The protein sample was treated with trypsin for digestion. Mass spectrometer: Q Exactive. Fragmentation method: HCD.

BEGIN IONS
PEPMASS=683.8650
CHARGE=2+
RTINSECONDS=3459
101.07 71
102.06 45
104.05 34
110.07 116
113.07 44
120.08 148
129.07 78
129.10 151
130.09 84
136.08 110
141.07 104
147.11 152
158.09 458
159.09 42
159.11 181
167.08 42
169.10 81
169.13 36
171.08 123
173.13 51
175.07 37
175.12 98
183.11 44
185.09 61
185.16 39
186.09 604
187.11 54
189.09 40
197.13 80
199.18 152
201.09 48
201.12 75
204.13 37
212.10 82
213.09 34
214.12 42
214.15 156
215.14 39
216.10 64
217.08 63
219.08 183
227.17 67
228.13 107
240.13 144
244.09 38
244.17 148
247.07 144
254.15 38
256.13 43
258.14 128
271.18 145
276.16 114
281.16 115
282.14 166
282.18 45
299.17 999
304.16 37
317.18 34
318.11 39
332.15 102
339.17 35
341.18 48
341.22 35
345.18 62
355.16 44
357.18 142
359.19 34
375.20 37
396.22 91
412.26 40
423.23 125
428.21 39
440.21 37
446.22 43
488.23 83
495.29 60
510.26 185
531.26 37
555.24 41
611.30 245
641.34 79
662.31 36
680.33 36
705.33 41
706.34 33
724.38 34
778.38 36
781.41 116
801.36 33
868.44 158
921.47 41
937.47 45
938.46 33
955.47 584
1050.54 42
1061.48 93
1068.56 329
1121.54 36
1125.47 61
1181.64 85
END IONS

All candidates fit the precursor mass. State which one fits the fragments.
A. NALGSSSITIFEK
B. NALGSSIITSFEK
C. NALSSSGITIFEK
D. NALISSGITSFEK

Answer: D

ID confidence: 0.99
Explained peaks: y1 +K = 147.11, y2 +E = 276.16, y3 +F = 423.23, y4 +S = 510.26, y5 +T = 611.30, y6 +I = 724.38, y7 +G = 781.41, y8 +S = 868.44, y9 +S = 955.47, y10 +I = 1068.56, y11 +L = 1181.64, b2 +NA = 186.09, b3 +L = 299.17, b4 +I = 412.26, y1-H2O = 129.10, y1-NH3 = 130.09, y2-H2O = 258.14, y9-H2O = 937.47, y10-H2O = 1050.54, b3-H2O = 281.16, b3-NH3 = 282.14, a2 = 158.09, a3 = 271.18, internal TS-H2O = 171.08, internal IS-CO = 173.13, internal SS = 175.07, internal IS-H2O = 183.11, internal TS = 189.09, internal IT-H2O = 197.13, internal LI-CO = 199.18, internal IS = 201.12, internal IT = 215.14, internal LI = 227.17, internal ISSG = 345.18, immonium E = 102.06, immonium F = 120.08